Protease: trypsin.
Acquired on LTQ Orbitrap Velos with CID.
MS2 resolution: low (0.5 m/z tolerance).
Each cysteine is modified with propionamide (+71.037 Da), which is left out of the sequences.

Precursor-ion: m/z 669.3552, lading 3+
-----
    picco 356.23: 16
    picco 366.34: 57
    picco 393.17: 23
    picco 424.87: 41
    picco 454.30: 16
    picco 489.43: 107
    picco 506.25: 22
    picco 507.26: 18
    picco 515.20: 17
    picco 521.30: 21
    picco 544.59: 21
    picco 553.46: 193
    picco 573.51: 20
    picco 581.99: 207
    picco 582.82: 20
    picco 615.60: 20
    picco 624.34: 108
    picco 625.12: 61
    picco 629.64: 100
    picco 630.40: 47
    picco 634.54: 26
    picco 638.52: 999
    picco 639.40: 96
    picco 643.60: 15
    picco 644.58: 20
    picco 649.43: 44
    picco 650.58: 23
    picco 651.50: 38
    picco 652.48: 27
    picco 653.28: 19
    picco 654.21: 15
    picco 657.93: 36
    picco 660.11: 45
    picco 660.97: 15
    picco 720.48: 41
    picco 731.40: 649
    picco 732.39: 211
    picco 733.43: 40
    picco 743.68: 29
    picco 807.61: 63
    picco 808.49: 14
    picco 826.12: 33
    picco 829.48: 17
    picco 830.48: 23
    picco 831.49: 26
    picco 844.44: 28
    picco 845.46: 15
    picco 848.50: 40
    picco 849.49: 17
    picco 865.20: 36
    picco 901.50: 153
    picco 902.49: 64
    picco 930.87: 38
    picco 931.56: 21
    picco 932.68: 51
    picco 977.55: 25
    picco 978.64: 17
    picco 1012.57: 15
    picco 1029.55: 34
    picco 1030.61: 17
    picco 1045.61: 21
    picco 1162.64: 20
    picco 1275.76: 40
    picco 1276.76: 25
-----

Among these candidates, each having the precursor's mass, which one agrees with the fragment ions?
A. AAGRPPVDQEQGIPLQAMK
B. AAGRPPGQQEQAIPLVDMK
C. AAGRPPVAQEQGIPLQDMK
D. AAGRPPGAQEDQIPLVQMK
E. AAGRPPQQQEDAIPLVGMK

Answer: C
Count the b and y ions that match: 8 for A, 8 for B, 28 for C, 5 for D and 7 for E.

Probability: 0.99
Peak identities: 356.23: b4, 366.34: y6++, 393.17: y3, 424.87: b9++, 489.43: b10++, 506.25: y9-H2O++, 521.30: y4, 553.46: b11++, 581.99: b12++, 629.64: b13-H2O++, 638.52: b13++, 649.43: b7, 650.58: b7 13C, 720.48: b8, 731.40: y6, 732.39: y6 13C, 743.68: b15++, 807.61: b16++, 826.12: y15++, 830.48: b9-H2O, 831.49: b9-NH3, 844.44: y7, 845.46: y7 13C, 848.50: b9, 849.49: b9 13C, 865.20: b17++, 901.50: y8, 902.49: y8 13C, 932.68: y17++, 977.55: b10, 978.64: b10 13C, 1029.55: y9, 1030.61: y9 13C, 1162.64: b12, 1275.76: b13, 1276.76: b13 13C